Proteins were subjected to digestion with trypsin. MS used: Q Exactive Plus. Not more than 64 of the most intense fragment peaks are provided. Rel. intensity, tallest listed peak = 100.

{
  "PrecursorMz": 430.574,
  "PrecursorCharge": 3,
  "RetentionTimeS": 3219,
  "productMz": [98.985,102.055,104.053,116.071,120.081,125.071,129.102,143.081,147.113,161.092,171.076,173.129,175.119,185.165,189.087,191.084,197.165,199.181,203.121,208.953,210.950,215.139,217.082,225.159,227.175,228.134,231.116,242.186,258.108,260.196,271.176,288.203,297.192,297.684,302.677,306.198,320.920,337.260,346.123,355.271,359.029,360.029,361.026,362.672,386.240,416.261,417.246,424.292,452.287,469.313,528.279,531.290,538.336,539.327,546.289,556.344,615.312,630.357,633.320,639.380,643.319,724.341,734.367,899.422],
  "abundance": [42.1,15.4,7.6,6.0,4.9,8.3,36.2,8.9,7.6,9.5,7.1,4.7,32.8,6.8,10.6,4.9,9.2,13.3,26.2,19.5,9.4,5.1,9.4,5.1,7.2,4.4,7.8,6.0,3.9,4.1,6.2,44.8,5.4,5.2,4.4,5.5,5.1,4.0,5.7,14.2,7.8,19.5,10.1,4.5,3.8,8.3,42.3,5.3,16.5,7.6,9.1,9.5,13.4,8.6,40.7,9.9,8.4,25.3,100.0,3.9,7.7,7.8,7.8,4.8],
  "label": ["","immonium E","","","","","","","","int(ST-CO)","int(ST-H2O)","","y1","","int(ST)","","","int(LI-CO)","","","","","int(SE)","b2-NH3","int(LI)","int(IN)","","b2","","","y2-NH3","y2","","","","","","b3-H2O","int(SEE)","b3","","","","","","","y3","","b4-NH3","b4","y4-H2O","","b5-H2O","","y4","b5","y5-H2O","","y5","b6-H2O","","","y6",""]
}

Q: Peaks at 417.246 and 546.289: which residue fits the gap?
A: Observed 129.043, residue mass 129.043, matched to glutamate (E).

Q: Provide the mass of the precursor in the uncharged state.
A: In daltons, 1288.700, from (m/z − 1.00728) × 3.

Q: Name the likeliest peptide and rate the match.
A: KLINSTSEEIR
Match confidence: 0.99

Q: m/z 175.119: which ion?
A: m/z 175.119: y1, the last residue (R), charge 1+.

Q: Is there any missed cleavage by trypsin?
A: Yes; the enzyme missed 1, after K1.